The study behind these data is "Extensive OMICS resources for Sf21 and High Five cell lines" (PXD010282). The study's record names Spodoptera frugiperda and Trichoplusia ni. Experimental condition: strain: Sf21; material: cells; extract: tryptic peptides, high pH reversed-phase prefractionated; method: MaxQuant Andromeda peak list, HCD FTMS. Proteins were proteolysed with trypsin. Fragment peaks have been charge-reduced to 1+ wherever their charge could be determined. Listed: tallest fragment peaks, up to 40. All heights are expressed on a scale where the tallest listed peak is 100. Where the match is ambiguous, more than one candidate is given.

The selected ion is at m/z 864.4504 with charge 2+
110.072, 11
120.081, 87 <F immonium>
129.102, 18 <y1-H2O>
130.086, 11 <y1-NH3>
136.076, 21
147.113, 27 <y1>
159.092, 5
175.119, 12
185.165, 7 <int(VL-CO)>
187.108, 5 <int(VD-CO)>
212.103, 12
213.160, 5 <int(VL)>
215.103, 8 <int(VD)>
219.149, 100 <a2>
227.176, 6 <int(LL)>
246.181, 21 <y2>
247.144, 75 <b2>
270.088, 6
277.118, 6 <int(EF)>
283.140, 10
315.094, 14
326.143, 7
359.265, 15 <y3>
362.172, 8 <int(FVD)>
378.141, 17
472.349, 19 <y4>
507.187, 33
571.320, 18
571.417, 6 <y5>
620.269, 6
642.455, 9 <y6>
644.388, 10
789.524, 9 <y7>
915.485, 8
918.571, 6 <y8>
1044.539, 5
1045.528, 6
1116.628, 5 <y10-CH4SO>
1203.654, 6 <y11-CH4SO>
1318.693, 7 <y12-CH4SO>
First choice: VFVDSDM[+15.9949]EFAVLLVK (99%)
Mods: oxidation on M7
Calculated monoisotopic mass: 1726.8852 Da
Explained intensity: 70%
Cleavages seen: 9 of 14
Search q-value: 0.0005
Measured neutral mass: 1726.886 Da
Order not shown by the fragments: V1-F2, V3-M7